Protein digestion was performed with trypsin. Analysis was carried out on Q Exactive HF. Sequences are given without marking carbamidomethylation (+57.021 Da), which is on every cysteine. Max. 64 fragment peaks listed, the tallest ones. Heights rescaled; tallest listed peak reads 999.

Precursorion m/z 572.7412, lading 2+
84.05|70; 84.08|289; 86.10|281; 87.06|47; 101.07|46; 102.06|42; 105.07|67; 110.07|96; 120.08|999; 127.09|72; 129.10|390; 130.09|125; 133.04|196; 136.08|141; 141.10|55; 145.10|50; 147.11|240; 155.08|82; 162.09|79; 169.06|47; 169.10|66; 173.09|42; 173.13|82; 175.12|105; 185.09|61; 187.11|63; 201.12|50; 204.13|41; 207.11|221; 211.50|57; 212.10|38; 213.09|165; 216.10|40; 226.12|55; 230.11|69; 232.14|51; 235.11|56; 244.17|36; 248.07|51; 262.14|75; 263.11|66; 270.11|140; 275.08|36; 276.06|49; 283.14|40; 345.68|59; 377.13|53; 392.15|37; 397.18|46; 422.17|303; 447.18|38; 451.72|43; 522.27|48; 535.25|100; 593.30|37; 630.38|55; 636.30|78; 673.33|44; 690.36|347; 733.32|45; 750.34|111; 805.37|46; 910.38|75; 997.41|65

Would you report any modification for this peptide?
No, nothing to report.

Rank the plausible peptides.
FSCNTICDK
Confidence: confident
Not ruled out: none found

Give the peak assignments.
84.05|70 [?]; 84.08|289 [imm. K-NH3]; 86.10|281 [imm. L/I]; 87.06|47 [imm. N]; 101.07|46 [?]; 102.06|42 [?]; 105.07|67 [?]; 110.07|96 [?]; 120.08|999 [imm. F]; 127.09|72 [?]; 129.10|390 [y1-H2O]; 130.09|125 [y1-NH3]; 133.04|196 [imm. C(cam)]; 136.08|141 [?]; 141.10|55 [?]; 145.10|50 [?]; 147.11|240 [y1]; 155.08|82 [?]; 162.09|79 [?]; 169.06|47 [?]; 169.10|66 [?]; 173.09|42 [?]; 173.13|82 [?]; 175.12|105 [?]; 185.09|61 [?]; 187.11|63 [?]; 201.12|50 [?]; 204.13|41 [?]; 207.11|221 [a2]; 211.50|57 [?]; 212.10|38 [?]; 213.09|165 [?]; 216.10|40 [internal NT]; 226.12|55 [?]; 230.11|69 [?]; 232.14|51 [?]; 235.11|56 [b2]; 244.17|36 [?]; 248.07|51 [internal SC]; 262.14|75 [y2]; 263.11|66 [?]; 270.11|140 [?]; 275.08|36 [internal CN]; 276.06|49 [internal CD]; 283.14|40 [?]; 345.68|59 [?]; 377.13|53 [b3-H2O]; 392.15|37 [?]; 397.18|46 [?]; 422.17|303 [y3]; 447.18|38 [y7-NH3^2]; 451.72|43 [?]; 522.27|48 [?]; 535.25|100 [y4]; 593.30|37 [?]; 630.38|55 [?]; 636.30|78 [y5]; 673.33|44 [?]; 690.36|347 [?]; 733.32|45 [y6-NH3]; 750.34|111 [y6]; 805.37|46 [?]; 910.38|75 [y7]; 997.41|65 [y8]

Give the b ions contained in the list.
b2.